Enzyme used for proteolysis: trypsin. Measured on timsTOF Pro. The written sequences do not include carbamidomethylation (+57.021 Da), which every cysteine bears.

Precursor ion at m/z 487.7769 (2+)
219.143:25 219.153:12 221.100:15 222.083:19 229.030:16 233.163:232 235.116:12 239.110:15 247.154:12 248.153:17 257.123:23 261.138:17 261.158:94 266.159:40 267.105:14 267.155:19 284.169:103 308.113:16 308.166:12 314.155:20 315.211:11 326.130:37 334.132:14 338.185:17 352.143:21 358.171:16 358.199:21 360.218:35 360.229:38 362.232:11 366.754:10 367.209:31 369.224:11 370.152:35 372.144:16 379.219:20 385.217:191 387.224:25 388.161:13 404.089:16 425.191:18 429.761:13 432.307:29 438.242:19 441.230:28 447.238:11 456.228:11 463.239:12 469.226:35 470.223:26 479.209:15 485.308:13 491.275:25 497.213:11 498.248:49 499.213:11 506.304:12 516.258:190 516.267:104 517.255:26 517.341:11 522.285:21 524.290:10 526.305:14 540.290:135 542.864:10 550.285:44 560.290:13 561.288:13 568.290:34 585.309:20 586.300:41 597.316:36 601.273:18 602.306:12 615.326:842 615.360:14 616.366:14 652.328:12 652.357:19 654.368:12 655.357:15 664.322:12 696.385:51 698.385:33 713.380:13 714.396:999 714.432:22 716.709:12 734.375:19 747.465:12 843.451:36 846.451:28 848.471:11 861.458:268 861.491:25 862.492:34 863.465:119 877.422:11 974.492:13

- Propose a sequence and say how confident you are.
  LFVVMTHK [almost certain]

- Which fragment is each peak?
  233.163 = a2 | 261.158 = b2 | 266.159 = y2-H2O | 284.169 = y2 | 308.166 = y5(2+) | 352.143 = internal MTH-H2O | 360.229 = b3 | 367.209 = y3-H2O | 370.152 = internal MTH | 385.217 = y3 | 498.248 = y4-H2O | 516.258 = y4 | 597.316 = y5-H2O | 615.326 = y5 | 696.385 = y6-H2O | 714.396 = y6 | 843.451 = y7-H2O | 861.458 = y7

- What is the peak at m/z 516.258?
  That's y4 at m/z 516.258, in other words the last 4 residues (MTHK), charge 1+.

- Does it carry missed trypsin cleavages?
  None present.